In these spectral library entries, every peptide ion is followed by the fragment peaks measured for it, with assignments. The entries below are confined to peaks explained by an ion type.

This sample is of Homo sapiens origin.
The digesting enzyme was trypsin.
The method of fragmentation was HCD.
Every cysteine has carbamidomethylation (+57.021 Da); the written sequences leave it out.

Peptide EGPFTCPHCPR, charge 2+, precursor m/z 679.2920
110.072;9 [immonium H] / 175.119;23 [y1] / 187.072;8 [b2]
266.113;18 [b3-18] / 272.171;40 [y2] / 284.120;9 [b3]
328.166;8 [PFT-18 internal] / 346.176;4 [PFT internal] / 403.197;8 [GPFT internal]
413.182;8 [b4-18] / 432.202;22 [y3] / 514.228;13 [b5-18]
577.253;12 [y9-18(2+)] / 586.260;61 [y9(2+)] / 605.767;4 [y10-18(2+)]
614.771;27 [y10(2+)] / 666.313;100 [y5] / 670.286;81 [p-18(2+)]
674.265;4 [b6-18] / 826.344;50 [y6] / 927.391;44 [y7]
1074.461;11 [y8] / 1086.412;7 [b9]
Posterior probability: 99%

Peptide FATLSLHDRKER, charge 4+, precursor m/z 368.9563
110.072;2 [immonium H] / 120.081;72 [immonium F] / 145.098;5 [AT-28 internal]
173.093;6 [AT internal] / 175.120;5 [y1] / 187.145;25 [TL-28 internal]
191.118;15 [a2] / 197.129;1 [TL-18 internal] / 215.140;5 [TL internal]
219.113;5 [b2] / 280.820;3 [y6(3+)] / 294.684;4 [y4(2+)]
347.525;3 [y8(3+)] / 352.197;4 [y5(2+)] / 364.453;7 [p-18(4+)]
364.702;3 [p-17(4+)] / 385.220;11 [y9(3+)] / 412.215;3 [y6-17(2+)]
418.903;16 [y10(3+)] / 420.727;13 [y6(2+)] / 432.258;1 [y3]
442.583;10 [y11(3+)] / 453.211;2 [SLHD internal] / 477.269;11 [y7(2+)]
511.778;4 [y8-18(2+)] / 512.275;6 [b9-18(2+)] / 520.785;100 [y8(2+)]
568.321;4 [y9-18(2+)] / 568.821;4 [y9-18(2+) M+1] / 577.327;53 [y9(2+)]
588.360;3 [y4] / 618.847;1 [y10-18(2+)] / 627.851;11 [y10(2+)]
Posterior probability: 99%

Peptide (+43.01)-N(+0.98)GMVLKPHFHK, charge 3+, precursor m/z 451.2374
110.072;20 [immonium H] / 120.082;5 [immonium F] / 129.103;100 [y1-18]
130.087;14 [y1-17] / 147.114;17 [y1] / 266.163;9 [y2-18]
284.174;9 [y2] / 329.094;19 [b3-18] / 330.078;15 [b3-17]
347.104;6 [b3] / 363.216;2 [KPH internal] / 382.192;3 [PHF internal]
413.232;4 [y3-18] / 428.162;10 [b4-18] / 429.147;3 [b4-17]
431.243;9 [y3] / 446.174;3 [b4] / 510.285;2 [KPHF internal]
519.249;3 [PHFH internal] / 550.292;2 [y4-18] / 568.302;4 [y4]
665.357;45 [y5] / 793.451;6 [y6] / 906.540;2 [y7]
Posterior probability: 99%

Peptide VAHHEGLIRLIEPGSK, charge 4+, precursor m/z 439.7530
102.055;15 [immonium E] / 110.071;78 [immonium H] / 129.102;47 [y1-18]
130.086;38 [y1-17] / 143.118;38 [a2] / 147.113;52 [y1]
155.081;12 [PG internal] / 171.113;15 [b2] / 181.108;46 [AH-28 internal]
209.103;100 [AH internal] / 216.135;10 [y2-18] / 234.145;23 [y2]
249.099;9 [HE-18 internal] / 267.110;16 [HE internal] / 275.125;12 [HH internal]
291.167;16 [y3] / 308.173;21 [b3] / 346.164;14 [AHH internal]
370.212;8 [y4-18] / 388.219;80 [y4] / 499.258;10 [y5-18]
529.304;21 [y14(3+)] / 552.987;19 [y15(3+)] / 591.872;12 [y11(2+)]
656.391;22 [y12(2+)] / 656.889;23 [y12(2+) M+1] / 724.916;60 [y13(2+)]
Posterior probability: 99%

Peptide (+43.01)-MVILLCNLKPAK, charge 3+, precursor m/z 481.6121
129.102;71 [y1-18] / 130.086;20 [y1-17] / 133.043;15 [immonium C(cam)]
147.059;5 [a1] / 147.113;20 [y1] / 200.139;7 [y2-18]
201.124;13 [y2-17] / 218.149;5 [y2] / 246.127;100 [a2]
274.122;33 [b2] / 315.202;27 [y3] / 387.207;18 [b3]
388.165;20 [LCN internal] / 415.730;3 [y7(2+)] / 443.295;5 [y4]
472.275;3 [y8(2+)] / 500.289;6 [b4] / 556.384;5 [y5]
830.448;13 [y7] / 869.445;4 [b7-18] / 943.536;6 [y8]
Posterior probability: 99%